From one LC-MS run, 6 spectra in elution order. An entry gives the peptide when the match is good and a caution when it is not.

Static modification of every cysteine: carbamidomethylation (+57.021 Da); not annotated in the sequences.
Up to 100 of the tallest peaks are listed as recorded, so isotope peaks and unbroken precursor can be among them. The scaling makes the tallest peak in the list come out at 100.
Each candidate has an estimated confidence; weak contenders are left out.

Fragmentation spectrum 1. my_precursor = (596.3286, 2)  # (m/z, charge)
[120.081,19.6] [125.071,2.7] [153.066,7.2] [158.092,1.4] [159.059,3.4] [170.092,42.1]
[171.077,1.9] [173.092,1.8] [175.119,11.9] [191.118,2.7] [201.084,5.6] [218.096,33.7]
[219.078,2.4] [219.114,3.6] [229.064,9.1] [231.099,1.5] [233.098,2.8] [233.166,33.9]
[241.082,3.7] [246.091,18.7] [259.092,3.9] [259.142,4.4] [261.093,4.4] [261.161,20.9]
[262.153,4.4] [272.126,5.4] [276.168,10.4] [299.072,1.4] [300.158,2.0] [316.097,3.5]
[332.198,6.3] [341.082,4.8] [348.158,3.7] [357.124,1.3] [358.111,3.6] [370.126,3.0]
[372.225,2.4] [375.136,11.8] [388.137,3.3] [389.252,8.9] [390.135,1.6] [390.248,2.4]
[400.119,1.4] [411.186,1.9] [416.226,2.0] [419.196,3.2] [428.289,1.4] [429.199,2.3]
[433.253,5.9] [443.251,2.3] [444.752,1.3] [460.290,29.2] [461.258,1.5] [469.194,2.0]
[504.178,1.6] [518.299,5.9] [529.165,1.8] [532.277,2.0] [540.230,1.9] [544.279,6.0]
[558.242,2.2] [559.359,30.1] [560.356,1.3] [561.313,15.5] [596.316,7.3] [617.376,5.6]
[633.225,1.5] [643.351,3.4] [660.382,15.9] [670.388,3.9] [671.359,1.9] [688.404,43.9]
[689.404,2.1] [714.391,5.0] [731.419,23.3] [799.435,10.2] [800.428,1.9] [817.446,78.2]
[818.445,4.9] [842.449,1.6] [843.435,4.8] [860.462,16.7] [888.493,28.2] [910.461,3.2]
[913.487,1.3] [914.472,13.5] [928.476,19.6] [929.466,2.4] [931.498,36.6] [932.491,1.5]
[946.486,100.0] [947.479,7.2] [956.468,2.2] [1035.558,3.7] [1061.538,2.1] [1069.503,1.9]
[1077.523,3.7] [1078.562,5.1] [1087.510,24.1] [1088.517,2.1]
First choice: LFAEAVQK(carb)SR
ID confidence: 90%
Theoretical neutral mass: 1190.6408 Da
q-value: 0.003
Precursor neutral mass: 1190.643 Da
Interpreted peaks: 931.498 -> y8, 233.166 -> a2, 731.419 -> y6, 261.161 -> b2, 120.081 -> imm. F, 860.462 -> y7, 660.382 -> y5, 561.313 -> y4, 914.472 -> y8-17, 175.119 -> y1, 332.198 -> b3, 433.253 -> y3, 272.126 -> int AEA, 1078.562 -> y9, 714.391 -> y6-17, 843.435 -> y7-17, 262.153 -> y2, 348.158 -> int FAE, 643.351 -> y5-17, 419.196 -> int FAEA, 1061.538 -> y9-17, 532.277 -> b5, 416.226 -> y3-17, 300.158 -> int EAV, 842.449 -> y7-18, 158.092 -> y1-17, 913.487 -> b8-17

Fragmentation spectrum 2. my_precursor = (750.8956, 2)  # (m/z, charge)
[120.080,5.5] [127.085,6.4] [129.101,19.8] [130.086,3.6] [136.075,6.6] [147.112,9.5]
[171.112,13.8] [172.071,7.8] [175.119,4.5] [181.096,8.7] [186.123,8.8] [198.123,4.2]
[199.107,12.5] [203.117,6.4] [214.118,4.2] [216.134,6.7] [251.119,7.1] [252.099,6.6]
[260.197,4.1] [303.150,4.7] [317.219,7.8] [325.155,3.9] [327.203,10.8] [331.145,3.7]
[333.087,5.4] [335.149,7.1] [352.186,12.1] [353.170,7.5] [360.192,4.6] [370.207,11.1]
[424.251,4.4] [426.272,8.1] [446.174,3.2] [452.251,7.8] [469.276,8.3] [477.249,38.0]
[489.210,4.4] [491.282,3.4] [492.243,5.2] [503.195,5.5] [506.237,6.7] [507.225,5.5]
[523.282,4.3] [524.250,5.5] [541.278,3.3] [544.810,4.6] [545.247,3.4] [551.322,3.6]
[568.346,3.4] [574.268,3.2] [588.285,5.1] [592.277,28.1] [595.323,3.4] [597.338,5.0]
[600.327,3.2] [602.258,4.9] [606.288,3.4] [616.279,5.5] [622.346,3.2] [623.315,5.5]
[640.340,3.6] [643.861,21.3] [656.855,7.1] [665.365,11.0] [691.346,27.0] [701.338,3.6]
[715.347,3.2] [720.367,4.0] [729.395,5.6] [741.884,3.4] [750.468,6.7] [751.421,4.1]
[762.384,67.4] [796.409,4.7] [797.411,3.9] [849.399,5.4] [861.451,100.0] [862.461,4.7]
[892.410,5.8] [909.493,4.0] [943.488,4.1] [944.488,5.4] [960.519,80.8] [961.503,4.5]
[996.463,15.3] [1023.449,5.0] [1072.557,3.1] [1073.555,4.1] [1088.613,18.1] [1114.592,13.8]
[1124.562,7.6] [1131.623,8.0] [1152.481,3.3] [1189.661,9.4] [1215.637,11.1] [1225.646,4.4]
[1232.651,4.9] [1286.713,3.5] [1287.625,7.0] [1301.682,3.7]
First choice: unidentified
Precursor neutral mass: 1499.777 Da

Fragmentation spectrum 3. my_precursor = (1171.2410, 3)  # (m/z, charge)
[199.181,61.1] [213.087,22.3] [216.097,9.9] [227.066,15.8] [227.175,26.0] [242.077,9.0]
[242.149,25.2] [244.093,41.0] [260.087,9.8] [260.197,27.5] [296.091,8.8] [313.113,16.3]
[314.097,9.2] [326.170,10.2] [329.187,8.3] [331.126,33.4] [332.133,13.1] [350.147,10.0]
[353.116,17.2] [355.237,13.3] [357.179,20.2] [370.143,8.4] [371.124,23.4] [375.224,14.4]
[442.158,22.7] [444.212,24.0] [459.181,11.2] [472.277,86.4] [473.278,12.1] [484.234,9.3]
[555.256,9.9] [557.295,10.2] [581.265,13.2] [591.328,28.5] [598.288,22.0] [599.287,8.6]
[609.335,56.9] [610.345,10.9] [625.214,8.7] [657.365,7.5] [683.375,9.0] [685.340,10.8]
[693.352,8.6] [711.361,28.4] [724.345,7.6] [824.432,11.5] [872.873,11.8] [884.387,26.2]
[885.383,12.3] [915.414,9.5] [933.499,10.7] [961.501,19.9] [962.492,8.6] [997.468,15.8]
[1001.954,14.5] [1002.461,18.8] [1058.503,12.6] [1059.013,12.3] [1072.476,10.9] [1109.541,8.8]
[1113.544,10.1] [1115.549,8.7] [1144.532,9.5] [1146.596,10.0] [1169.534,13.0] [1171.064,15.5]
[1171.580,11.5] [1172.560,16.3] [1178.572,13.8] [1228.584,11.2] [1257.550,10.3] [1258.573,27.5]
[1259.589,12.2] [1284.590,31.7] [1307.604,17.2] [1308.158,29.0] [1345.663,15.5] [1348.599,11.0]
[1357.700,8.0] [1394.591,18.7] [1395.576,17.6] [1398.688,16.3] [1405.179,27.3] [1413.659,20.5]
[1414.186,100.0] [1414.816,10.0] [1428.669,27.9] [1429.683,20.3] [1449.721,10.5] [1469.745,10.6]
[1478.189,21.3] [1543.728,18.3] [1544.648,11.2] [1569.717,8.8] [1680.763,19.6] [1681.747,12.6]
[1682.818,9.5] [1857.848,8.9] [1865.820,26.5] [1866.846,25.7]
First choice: LLQDSGAPDGTLN(deam)IIHGQHDAVNFICDHPDIK
ID confidence: 75%
Other possibilities: LLQDSGAPDGTLNIIHGQ(deam)HDAVNFICDHPDIK (15%); LLQDSGAPDGTLNIIHGQHDAVNFICDHPDIK at M+1 (5%)
Precursor neutral mass: 3510.701 Da
Interpreted peaks under the best match: 1414.186 -> y25^2+, 472.277 -> y4, 199.181 -> a2, 609.335 -> y5, 244.093 -> int QD, 331.126 -> int QDS, 1308.158 -> y23^2+, 591.328 -> y5-18, 1428.669 -> y12, 1258.573 -> y10, 260.197 -> y2, 1405.179 -> y25-18^2+, 884.387 -> y7, 227.175 -> b2, 242.149 -> int LQ, 213.087 -> int PD, 1478.189 -> y27^2+, 1429.683 -> y12 isotope, 357.179 -> int LQD, 1680.763 -> y14, 1002.461 -> y17^2+ isotope, 1543.728 -> y13, 313.113 -> int QDS-18, 997.468 -> y8, 1001.954 -> y17^2+, 375.224 -> y3, 355.237 -> b3, 1058.503 -> y18^2+, 1059.013 -> y18^2+ isotope, 885.383 -> y7 isotope, 473.278 -> y4 isotope, 685.340 -> b7, 1449.721 -> y26^2+, 326.170 -> int PDI, 557.295 -> b5, 350.147 -> int DHP, 216.097 -> int SGA, 260.087 -> int DSG, 1144.532 -> y9, 242.077 -> int DSG-18

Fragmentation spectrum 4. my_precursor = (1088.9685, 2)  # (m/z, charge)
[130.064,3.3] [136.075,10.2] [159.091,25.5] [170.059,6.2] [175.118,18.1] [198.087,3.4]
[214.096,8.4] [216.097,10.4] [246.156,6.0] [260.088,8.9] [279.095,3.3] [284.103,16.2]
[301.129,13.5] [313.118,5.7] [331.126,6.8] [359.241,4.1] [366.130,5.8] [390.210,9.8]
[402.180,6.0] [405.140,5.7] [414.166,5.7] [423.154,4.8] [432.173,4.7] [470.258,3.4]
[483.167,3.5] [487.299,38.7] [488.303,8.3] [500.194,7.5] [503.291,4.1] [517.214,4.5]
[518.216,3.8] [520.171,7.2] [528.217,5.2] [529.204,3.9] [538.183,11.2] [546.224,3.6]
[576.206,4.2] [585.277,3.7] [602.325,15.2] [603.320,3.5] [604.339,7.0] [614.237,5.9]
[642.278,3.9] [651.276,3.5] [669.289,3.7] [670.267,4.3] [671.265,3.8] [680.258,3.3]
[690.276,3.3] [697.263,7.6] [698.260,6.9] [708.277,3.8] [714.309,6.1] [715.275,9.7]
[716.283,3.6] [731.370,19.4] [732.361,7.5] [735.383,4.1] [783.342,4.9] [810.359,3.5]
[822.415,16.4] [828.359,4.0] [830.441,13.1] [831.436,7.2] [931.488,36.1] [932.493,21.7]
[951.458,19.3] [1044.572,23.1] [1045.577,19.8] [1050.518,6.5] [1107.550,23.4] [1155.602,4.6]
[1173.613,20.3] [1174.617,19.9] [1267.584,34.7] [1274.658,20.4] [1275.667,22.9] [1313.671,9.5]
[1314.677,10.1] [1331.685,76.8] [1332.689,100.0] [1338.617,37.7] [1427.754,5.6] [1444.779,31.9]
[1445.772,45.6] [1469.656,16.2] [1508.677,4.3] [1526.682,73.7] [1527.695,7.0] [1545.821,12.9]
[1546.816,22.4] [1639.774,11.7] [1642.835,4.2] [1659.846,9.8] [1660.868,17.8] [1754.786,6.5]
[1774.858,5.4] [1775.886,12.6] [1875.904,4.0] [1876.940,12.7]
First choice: N(deam)GSYDIGMACGVESMTLSQR
ID confidence: 95%
Theoretical neutral mass: 2175.9235 Da
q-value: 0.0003
Precursor neutral mass: 2175.922 Da
Interpreted peaks: 1526.682 -> y14, 1338.617 -> y12, 1267.584 -> y11, 1107.550 -> y10, 951.458 -> y8, 175.118 -> y1, 822.415 -> y7, 1469.656 -> y13, 1639.774 -> y15, 538.183 -> b5, 136.075 -> imm. Y, 390.210 -> y3, 260.088 -> b3, 520.171 -> b5-18, 604.339 -> y5, 1527.695 -> y14 isotope, 1754.786 -> y16, 1050.518 -> y9, 366.130 -> int SYD, 405.140 -> b4-18, 423.154 -> b4, 1508.677 -> y14-18, 503.291 -> y4, 735.383 -> y6, 708.277 -> b7, 690.276 -> b7-18

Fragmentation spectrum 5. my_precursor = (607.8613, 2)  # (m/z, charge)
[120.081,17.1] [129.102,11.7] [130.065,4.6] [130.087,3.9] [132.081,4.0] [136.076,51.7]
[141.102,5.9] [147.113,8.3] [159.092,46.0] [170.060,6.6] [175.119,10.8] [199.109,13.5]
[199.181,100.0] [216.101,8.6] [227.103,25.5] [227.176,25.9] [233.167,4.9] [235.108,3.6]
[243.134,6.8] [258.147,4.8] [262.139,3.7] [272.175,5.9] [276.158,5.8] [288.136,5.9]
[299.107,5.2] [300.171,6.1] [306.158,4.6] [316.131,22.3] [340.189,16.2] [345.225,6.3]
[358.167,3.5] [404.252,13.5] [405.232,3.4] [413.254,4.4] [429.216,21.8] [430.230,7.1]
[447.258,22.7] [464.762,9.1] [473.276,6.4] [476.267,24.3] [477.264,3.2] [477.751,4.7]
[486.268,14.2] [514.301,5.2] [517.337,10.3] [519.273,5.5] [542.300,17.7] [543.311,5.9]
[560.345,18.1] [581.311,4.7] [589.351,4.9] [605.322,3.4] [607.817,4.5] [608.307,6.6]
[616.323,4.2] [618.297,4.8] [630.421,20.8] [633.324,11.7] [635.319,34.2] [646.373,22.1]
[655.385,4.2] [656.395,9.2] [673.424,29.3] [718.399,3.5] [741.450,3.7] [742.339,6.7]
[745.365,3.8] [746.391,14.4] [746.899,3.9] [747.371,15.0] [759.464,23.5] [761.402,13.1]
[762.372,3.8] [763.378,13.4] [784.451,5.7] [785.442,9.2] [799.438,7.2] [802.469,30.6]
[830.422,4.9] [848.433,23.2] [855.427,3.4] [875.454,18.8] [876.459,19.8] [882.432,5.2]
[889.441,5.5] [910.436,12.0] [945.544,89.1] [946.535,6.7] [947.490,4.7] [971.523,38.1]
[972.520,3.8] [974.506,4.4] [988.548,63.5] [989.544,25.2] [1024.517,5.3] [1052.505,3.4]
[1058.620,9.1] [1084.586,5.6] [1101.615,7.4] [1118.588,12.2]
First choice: IIWELIK(carb)EK
ID confidence: 90%
Theoretical neutral mass: 1213.7071 Da
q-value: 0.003
Precursor neutral mass: 1213.708 Da
Interpreted peaks: 199.181 -> a2, 988.548 -> y7, 159.092 -> imm. W, 971.523 -> y7-17, 802.469 -> y6, 673.424 -> y5, 227.176 -> b2, 989.544 -> y7 isotope, 447.258 -> y3, 429.216 -> int IWE, 560.345 -> y4, 542.300 -> b4, 486.268 -> y7-17^2+, 129.102 -> y1-18, 656.395 -> y5-17, 785.442 -> y6-17, 147.113 -> y1, 1101.615 -> y8, 430.230 -> y3-17, 543.311 -> y4-17, 276.158 -> y2, 784.451 -> y6-18, 1084.586 -> y8-17, 514.301 -> a4, 258.147 -> y2-18, 413.254 -> b3, 655.385 -> b5, 130.087 -> y1-17, 972.520 -> y7-17 isotope

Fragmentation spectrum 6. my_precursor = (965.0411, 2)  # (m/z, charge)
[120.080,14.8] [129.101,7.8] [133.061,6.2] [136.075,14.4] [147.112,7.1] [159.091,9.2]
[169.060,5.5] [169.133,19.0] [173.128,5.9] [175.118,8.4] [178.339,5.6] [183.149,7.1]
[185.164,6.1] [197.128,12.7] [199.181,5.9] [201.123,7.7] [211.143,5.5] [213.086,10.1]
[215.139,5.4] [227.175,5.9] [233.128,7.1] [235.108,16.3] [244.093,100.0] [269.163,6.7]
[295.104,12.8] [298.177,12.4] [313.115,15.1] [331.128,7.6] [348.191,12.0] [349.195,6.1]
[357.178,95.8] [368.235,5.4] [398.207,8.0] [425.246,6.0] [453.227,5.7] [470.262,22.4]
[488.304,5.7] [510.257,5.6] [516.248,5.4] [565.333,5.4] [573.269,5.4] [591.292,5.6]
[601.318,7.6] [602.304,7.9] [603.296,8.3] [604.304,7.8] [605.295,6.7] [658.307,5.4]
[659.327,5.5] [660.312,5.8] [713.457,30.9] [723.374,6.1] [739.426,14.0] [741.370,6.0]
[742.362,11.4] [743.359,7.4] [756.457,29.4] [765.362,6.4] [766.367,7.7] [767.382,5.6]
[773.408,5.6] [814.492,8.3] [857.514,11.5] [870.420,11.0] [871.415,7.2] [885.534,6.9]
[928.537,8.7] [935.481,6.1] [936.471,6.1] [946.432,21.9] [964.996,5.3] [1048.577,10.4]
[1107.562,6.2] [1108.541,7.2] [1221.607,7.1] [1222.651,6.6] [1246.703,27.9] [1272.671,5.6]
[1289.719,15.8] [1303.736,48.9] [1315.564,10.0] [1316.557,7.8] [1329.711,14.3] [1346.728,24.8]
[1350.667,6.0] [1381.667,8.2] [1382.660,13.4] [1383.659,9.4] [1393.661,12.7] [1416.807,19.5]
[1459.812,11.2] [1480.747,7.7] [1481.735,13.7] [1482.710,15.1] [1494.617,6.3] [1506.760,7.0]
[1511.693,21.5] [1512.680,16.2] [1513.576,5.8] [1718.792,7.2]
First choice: DQLLLGPTYATPK(carb)VLEK
ID confidence: 85%
Other possibilities: something unlisted (15%)
Theoretical neutral mass: 1928.0619 Da
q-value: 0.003
Precursor neutral mass: 1928.068 Da
Interpreted peaks: 244.093 -> b2, 357.178 -> b3, 756.457 -> y6, 1346.728 -> y12, 470.262 -> b4, 1289.719 -> y11, 136.075 -> imm. Y, 1329.711 -> y12-17, 739.426 -> y6-17, 857.514 -> y7, 1459.812 -> y13, 928.537 -> y8, 129.101 -> y1-18, 147.112 -> y1, 488.304 -> y4, 453.227 -> b4-17, 1272.671 -> y11-17, 565.333 -> b5-18

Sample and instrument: The biological source of the sample is Mus musculus. The study asks how amino acids regulate ammonia removal and shows that SIRT4 removes lysine carbamylation from ornithine transcarbamylase (OTC K307) to inactivate it. These two runs are carbamyl-lysine-enriched peptide analyses of mouse liver, used to screen for carbamylated proteins. Digestion: trypsin. Setup: Orbitrap Fusion Lumos, HCD.